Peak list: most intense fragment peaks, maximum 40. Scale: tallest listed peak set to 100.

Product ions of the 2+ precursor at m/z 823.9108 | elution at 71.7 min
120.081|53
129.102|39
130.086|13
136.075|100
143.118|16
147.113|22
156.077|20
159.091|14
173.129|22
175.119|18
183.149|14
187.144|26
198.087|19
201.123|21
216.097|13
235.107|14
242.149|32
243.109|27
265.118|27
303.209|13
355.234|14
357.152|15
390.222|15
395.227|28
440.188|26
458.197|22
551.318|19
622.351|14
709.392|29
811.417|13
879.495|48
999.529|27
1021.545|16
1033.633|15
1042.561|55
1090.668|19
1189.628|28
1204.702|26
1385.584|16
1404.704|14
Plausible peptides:
* [Carbamidomethyl]-ANNTFYGLSAGVFTK	65%
Measured neutral mass: 1645.807 Da
Fragment matches: imm. Y (136.075), y10 (1042.561), imm. F (120.081), y9 (879.495), y1-H2O (129.102), y7 (709.392), y11 (1189.628), y3 (395.227), b2 (243.109), b4-H2O (440.188), int(LS-CO) (173.129), b4 (458.197), y1 (147.113), int(LS) (201.123), int(NT-H2O) (198.087), y5 (551.318), b3 (357.152), y6 (622.351), y13 (1404.704), int(NT) (216.097), y1-NH3 (130.086)

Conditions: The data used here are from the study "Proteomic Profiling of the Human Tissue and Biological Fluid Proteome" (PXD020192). Source species: Homo sapiens. Conditions of this sample: material: medulla oblongata; clinical group: normal. The proteins underwent trypsin digestion. Recorded with HCD fragmentation (instrument: Q Exactive HF).